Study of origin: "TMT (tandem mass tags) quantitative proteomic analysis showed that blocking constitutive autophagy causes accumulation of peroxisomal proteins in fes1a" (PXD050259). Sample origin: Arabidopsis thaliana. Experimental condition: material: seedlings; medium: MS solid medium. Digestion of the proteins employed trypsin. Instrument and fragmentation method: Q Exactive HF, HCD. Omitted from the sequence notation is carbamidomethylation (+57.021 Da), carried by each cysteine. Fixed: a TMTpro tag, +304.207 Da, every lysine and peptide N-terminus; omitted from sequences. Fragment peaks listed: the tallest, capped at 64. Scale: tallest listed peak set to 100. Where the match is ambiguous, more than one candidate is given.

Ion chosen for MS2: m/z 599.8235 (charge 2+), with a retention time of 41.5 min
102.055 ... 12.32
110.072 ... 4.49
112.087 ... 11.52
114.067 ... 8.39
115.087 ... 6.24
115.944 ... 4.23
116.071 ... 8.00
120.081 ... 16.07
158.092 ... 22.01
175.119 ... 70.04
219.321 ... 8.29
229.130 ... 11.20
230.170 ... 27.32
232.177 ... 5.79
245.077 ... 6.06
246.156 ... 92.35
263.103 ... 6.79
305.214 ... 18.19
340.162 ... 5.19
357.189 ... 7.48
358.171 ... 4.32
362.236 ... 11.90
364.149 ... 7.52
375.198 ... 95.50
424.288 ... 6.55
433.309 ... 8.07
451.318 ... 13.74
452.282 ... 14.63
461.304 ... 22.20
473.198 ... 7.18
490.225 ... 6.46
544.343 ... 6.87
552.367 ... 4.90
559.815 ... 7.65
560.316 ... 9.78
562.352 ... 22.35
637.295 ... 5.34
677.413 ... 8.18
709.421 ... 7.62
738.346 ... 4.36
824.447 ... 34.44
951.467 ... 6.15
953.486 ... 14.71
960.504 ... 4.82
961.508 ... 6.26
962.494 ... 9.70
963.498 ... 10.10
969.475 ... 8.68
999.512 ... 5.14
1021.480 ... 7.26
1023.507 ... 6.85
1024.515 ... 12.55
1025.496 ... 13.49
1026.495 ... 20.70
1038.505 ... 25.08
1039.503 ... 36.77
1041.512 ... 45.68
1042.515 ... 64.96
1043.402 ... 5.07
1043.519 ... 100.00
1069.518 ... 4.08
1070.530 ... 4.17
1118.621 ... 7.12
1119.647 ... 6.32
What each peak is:
y1 +R 175.119
y2 +A 246.156
y3 +E 375.198
y4 +D 490.225
y5 +F 637.295
y6 +T 738.346
b1 +G 362.236
b2 +V 461.304
b3 +T 562.352
b4 +F 709.421
b5 +D 824.447
b6 +E 953.486
y1-NH3 158.092
y2-NH3 229.130
y3-H2O 357.189
y3-NH3 358.171
y4-NH3 473.198
b3-H2O 544.343
a2 433.309
internal DE 245.077
internal FD 263.103
internal TFD 364.149
immonium E 102.055
immonium R-NH3 112.087
immonium F 120.081
tag ion 305.214
Peptide call: GVTFDEAR
Assignment confidence: almost certain
Calculated mass: 1197.6314 Da; Matched intensity: 49%; Backbone bonds with an ion: 7 of 7; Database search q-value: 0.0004